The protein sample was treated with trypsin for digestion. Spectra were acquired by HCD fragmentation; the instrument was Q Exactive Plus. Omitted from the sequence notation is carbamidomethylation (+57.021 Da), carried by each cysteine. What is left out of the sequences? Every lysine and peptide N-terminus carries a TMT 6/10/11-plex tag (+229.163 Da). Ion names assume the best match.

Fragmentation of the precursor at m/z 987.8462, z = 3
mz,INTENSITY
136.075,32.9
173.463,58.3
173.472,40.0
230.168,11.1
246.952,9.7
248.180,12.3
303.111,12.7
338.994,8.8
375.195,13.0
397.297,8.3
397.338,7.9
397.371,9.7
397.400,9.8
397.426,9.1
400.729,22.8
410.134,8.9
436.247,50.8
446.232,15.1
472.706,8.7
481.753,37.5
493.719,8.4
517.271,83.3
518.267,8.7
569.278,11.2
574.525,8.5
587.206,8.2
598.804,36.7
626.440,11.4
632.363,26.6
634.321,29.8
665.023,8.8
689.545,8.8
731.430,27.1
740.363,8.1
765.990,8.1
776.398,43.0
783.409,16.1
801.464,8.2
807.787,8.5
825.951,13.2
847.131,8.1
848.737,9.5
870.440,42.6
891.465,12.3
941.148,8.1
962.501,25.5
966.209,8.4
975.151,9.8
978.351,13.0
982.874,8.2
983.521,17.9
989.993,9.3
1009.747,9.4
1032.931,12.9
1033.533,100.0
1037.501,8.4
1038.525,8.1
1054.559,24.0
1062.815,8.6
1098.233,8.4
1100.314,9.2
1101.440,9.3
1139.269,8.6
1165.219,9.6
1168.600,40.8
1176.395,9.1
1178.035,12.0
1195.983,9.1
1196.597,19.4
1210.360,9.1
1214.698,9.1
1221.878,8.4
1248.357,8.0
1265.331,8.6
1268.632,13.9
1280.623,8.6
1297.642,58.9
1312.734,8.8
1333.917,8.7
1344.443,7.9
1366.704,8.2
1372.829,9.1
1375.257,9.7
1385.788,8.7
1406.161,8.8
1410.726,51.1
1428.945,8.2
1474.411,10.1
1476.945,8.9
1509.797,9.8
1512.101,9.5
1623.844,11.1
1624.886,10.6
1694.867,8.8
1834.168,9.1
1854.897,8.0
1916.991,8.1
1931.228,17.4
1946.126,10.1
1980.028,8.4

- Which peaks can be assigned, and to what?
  {"imm(Y)": 136.075, "whole tag": 230.168, "int(CAA)": 303.111, "y3": 375.195, "y5": 569.278, "b4": 632.363, "b5": 731.430, "y7": 783.409, "y8": 870.440, "b6": 891.465, "b7": 962.501, "y9": 983.521, "b8": 1033.533, "y10": 1054.559, "y11": 1168.600, "b9": 1196.597, "y12-NH3": 1280.623, "y12": 1297.642, "y13": 1410.726, "y14": 1509.797, "y15": 1623.844, "y16": 1694.867}

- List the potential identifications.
  TVAMVCAAYAANVLENALSTLGHEAR (very likely, 90%)

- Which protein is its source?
  Vacuolar protein sorting-associated protein 74 (CTHT_0017380, G0S2I8, Chaetomium thermophilum), residues 258 to 283.

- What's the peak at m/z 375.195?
  What appears at m/z 375.195 is y3, namely the last 3 residues (EAR), charge 1+.